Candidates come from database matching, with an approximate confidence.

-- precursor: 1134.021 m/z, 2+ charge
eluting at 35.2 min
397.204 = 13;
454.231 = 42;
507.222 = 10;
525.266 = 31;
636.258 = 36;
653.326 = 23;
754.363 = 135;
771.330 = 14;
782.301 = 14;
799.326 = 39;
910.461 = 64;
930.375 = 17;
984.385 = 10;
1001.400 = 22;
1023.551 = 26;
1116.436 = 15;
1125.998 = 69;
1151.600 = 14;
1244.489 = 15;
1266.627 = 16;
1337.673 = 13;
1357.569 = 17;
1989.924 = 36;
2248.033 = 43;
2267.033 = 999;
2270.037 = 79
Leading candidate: NYTQEYMADQLGVTQAGYSK
Confidence: near certain, 99%
Chemical formula: C98H147N25O35S
Share of listed intensity explained: 89%
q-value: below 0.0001
Stretches of unproven order: N1-Y2, T3-Q4, G12-V13, Y18-K20
Matched peaks:
397.204 = 13 <y3>;
454.231 = 42 <y4>;
507.222 = 10 <b4>;
525.266 = 31 <y5>;
636.258 = 36 <b5>;
653.326 = 23 <y6>;
754.363 = 135 <y7>;
771.330 = 14 <a6>;
782.301 = 14 <b6-NH3>;
799.326 = 39 <b6>;
910.461 = 64 <y9>;
930.375 = 17 <b7>;
984.385 = 10 <b8-NH3>;
1001.400 = 22 <b8>;
1023.551 = 26 <y10>;
1116.436 = 15 <b9>;
1125.998 = 69 <?>;
1151.600 = 14 <y11>;
1244.489 = 15 <b10>;
1266.627 = 16 <y12>;
1337.673 = 13 <y13>;
1357.569 = 17 <b11>;
1989.924 = 36 <y18>;
2248.033 = 43 <?>;
2267.033 = 999 <parent>;
2270.037 = 79 <?>

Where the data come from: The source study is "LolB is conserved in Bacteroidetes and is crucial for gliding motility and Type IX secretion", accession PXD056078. Source species: Flavobacterium johnsoniae. Protease for the digest: trypsin. Instrument of acquisition: timsTOF Pro.